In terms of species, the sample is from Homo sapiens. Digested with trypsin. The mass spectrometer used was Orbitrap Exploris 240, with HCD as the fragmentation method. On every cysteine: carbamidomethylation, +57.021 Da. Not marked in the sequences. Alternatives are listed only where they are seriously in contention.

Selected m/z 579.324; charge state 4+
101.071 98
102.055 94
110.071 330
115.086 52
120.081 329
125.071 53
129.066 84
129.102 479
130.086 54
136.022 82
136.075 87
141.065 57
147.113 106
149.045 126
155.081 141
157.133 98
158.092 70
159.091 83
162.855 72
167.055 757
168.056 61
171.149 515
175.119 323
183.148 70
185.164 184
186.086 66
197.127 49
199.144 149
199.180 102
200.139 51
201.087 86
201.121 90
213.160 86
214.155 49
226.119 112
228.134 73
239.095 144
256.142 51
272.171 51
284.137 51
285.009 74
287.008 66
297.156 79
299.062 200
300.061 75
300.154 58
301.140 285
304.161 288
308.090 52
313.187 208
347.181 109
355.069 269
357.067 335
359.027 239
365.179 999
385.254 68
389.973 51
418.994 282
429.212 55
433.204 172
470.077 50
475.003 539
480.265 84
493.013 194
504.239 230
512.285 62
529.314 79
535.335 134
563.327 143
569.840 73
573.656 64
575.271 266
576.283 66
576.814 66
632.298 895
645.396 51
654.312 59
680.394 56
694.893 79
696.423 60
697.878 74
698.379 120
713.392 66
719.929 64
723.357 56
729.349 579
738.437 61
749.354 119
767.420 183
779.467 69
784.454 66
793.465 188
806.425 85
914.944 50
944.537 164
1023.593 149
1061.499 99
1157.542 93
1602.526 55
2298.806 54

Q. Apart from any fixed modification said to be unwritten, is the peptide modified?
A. No, none.

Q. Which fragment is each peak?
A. 175.119 [y1] | 304.161 [y2] | 433.204 [y3] | 504.239 [y4] | 575.271 [y5] | 632.298 [y6] | 729.349 [y7] | 365.179 [y7 2+] | 199.144 [b2] | 313.187 [b3] | 563.327 [b5] | 719.929 [b13 2+] | 793.465 [b14 2+] | 529.314 [b14 3+] | 158.092 [y1-NH3] | 784.454 [b14-H2O 2+] | 171.149 [a2] | 535.335 [a5] | 226.119 [internal PGA] | 297.156 [internal PGAA] | 385.254 [internal KKQ] | 429.212 [internal PPSF] | 101.071 [imm(Q)] | 102.055 [imm(E)] | 110.071 [imm(H)] | 120.081 [imm(F)]

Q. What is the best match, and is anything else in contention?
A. VVNLHPLKKQPPSFPGAAEER, probability 99%

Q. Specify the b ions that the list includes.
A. b2, b3, b5, b13 and b14.

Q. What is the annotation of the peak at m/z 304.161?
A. Ion y2 is the peak at m/z 304.161: the last 2 residues (ER), charge 1+.

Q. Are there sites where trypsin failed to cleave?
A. After K8 and K9; 2 in total.

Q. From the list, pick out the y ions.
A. y1, y2, y3, y4, y5, y6 and y7.